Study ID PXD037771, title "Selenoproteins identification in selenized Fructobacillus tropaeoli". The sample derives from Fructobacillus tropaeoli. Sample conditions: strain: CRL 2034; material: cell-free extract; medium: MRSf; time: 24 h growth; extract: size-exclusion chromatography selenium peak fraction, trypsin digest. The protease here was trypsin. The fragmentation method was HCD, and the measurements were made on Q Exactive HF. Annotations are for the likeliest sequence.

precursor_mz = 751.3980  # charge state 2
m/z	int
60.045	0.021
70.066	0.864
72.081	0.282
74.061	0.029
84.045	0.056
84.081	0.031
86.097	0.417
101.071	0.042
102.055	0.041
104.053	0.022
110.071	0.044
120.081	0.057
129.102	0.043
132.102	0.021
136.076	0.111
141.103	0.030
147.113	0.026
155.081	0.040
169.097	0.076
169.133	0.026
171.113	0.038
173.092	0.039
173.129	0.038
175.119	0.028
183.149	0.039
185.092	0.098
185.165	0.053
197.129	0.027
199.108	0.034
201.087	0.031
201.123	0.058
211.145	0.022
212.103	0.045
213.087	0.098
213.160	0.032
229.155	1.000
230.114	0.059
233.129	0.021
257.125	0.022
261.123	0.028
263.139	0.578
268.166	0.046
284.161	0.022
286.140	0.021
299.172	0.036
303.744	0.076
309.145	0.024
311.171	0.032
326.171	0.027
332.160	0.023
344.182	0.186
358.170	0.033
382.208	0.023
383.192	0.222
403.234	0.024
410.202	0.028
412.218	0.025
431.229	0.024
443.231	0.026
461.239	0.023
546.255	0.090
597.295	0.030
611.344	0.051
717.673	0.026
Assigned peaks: a1 (60.045), immonium P (70.066), immonium V (72.081), immonium T (74.061), immonium Q-NH3 (84.045), immonium L/I (86.097), immonium Q (101.071), y1 (132.102), immonium Y (136.076), int PA-CO (141.103), int PA (169.097), int GI (171.113), a2 (173.129), int DP-CO (185.092), b2 (201.123), y2-H2O (211.145), int TQ-H2O (212.103), int DP (213.087), y2 (229.155), int TQ (230.114), int YP-CO (233.129), int QQ (257.125), int YP (261.123), int PAV (268.166), b3-H2O (284.161), int AVD (286.140), int QGI (299.172), y3-H2O (326.171), int YPA (332.160), y3 (344.182), int TQQ (358.170), int PAVD (383.192), b4-H2O (412.218), int GIYP (431.229), b6-H2O (597.295), y6 (611.344)
Assignment: SLTQQGIYPAVDPL (weak, 50%); anything else (weak, 50%)